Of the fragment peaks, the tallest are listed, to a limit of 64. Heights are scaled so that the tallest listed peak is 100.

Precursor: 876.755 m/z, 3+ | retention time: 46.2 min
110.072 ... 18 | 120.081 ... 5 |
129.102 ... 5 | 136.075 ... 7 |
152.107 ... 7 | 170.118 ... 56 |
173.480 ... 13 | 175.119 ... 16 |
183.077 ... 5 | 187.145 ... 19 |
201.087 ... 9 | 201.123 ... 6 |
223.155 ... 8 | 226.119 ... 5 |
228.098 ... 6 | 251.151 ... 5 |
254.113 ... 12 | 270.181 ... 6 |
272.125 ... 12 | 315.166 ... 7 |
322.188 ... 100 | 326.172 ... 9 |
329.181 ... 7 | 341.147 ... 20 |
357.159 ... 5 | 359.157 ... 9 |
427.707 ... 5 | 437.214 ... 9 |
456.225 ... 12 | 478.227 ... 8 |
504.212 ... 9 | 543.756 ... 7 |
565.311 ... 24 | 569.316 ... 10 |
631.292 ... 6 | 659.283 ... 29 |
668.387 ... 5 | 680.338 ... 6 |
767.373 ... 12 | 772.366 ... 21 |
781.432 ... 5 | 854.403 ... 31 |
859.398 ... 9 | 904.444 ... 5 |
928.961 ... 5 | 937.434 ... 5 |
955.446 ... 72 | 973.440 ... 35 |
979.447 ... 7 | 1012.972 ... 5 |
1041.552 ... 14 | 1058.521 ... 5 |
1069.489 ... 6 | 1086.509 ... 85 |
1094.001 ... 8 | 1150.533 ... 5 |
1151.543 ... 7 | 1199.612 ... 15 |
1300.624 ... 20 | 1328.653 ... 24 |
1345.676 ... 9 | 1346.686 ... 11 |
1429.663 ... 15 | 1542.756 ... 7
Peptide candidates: no confident match
Observed mass: 2627.243 Da

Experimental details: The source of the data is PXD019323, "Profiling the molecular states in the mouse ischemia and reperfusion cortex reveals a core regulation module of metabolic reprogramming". Source species: Mus musculus. Peptides were produced with trypsin as the protease. MS/MS on Q Exactive Plus, fragmentation by HCD.